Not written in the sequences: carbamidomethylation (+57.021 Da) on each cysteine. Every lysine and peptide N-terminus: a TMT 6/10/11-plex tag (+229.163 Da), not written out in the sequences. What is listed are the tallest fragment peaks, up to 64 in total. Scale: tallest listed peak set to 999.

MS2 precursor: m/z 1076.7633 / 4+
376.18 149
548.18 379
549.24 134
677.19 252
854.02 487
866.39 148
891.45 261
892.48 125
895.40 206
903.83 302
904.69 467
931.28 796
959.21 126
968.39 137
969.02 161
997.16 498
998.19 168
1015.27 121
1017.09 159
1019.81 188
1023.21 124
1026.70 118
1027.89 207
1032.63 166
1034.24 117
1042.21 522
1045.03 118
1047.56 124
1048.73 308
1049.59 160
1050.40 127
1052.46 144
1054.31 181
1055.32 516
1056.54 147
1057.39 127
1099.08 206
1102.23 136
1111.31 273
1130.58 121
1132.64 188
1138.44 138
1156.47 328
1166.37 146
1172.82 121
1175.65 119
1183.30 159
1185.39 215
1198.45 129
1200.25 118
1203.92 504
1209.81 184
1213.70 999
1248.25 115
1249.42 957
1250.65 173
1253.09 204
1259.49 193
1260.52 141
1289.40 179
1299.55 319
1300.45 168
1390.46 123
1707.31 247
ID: QAIDDDCNQTGQMTAGFLDWPQGTFASQVTLEGDK isolated at M+1
Probability: 80%
Not ruled out: another sequence or form, 20%
Explained peaks: 376.18 y1; 548.18 y3; 549.24 y3 13C; 677.19 y4; 854.02 b13++; 891.45 y6; 892.48 y6 13C; 903.83 y15++; 997.16 y16++; 1042.21 b17++; 1054.31 y17++; 1111.31 y18++; 1156.47 b19++; 1175.65 y19-H2O++; 1249.42 b20++; 1259.49 y10-NH3; 1260.52 y10-NH3 13C; 1289.40 b9; 1299.55 y22++; 1390.46 b10

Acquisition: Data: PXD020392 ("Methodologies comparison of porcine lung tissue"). The sample under study is from Sus scrofa domesticus. Recorded for this sample: material: lung tissue; tmt mix: control and hydrogen sulfide inhalation lung samples; fraction: fraction 4. The digesting enzyme was trypsin. Peptides were fragmented with CID and the spectra were recorded on Orbitrap Fusion Lumos. Fragment masses are of low resolution, good to about 0.5 m/z.